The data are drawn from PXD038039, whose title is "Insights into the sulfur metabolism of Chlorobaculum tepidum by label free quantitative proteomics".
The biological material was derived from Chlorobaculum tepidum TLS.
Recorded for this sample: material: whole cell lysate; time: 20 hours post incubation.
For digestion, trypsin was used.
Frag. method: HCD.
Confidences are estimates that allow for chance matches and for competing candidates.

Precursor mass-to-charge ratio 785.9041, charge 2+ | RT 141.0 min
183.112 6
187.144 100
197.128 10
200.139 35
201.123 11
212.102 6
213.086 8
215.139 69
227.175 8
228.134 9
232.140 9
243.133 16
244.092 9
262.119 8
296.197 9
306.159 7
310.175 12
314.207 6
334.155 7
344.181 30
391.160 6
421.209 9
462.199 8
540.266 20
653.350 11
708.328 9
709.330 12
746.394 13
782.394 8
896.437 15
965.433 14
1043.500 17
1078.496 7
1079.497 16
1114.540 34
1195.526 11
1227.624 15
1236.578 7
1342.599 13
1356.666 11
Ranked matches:
#1 TLEIAFNEITEYK - 0.99
Modified residues: none
Species: Chlorobaculum tepidum
Neutral mass: 1569.794 Da
Order taken from the database: T1-L2, T10-E11, Y12-K13
Fragment annotation: 187.144: a2 | 197.128: b2-18 | 215.139: b2 | 243.133: int(LE) | 244.092: int(NE) | 262.119: int(FN) | 310.175: y2 | 344.181: b3 | 391.160: int(FNE) | 421.209: y3-18 | 462.199: int(AFNE) | 540.266: y4 | 653.350: y5 | 782.394: y6 | 896.437: y7 | 1043.500: y8 | 1114.540: y9 | 1227.624: y10 | 1356.666: y11